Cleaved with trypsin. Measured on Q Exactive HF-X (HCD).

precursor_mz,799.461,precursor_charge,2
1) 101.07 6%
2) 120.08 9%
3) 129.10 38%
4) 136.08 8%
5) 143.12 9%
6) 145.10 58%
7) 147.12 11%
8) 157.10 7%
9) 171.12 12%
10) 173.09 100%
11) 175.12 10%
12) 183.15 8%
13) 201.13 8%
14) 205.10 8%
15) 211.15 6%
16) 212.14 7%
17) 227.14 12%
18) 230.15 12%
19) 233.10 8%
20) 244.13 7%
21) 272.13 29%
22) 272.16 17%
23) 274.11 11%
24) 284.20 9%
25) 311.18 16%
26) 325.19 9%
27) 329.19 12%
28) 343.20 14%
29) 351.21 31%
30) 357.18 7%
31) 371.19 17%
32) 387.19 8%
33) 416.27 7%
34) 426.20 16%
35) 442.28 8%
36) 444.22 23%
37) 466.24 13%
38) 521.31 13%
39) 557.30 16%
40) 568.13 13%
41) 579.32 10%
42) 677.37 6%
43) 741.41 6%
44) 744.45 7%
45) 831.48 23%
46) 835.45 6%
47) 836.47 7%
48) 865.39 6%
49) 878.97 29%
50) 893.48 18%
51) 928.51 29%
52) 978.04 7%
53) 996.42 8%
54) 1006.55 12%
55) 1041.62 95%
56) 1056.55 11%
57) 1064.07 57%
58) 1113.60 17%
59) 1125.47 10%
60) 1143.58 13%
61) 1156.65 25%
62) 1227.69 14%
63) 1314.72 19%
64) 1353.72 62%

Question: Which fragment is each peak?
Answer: y1+ (175.12) | y3+ (416.27) | y6+ (744.45) | y7+ (831.48) | y9+ (1041.62) | y9++ (521.31) | y10+ (1156.65) | y11+ (1227.69) | y12+ (1314.72) | b2+ (171.12) | b3+ (284.20) | b5+ (442.28) | b6+ (557.30) | b9-H2O+ (836.47) | a2+ (143.12) | int ISA (272.16) | int SAD (274.11) | int TQV-H2O (311.18) | int TQV (329.19) | int ISAD (387.19) | Imm-Q (101.07)

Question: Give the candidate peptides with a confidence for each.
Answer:
1. IGISADPISTQVLQR | secure